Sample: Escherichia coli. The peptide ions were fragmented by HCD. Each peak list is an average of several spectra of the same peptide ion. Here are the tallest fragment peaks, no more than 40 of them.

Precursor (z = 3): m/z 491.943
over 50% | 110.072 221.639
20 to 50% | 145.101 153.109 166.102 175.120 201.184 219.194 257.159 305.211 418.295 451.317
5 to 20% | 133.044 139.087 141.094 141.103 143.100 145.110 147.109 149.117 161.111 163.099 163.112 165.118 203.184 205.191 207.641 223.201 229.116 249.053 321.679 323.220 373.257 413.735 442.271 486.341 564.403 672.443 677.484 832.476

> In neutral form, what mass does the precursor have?
1472.807 Da; that is (m/z − 1.00728) times 3.

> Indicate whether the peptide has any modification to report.
Yes, an iTRAQ 8-plex tag on the N-terminus and carbamidomethylation on C4.

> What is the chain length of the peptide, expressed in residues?
Peptide length = 10 residues.

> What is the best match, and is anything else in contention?
[iTRAQ8plex]-HAEC[Carbamidomethyl]SVLVVR
Probability correct: 0.99

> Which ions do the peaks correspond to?
Imm-H (110.072) | Imm-C(cam) (133.044) | y1 (175.120) | b1++ (221.639) | b2++ (257.159) | cleaved tag (305.211) | b3++ (321.679) | y3 (373.257) | b1 (442.271) | y4 (486.341) | y6 (672.443) | y7 (832.476)

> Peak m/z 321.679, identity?
m/z 321.679 represents b3++, namely the first 3 residues (HAE), charge 2+.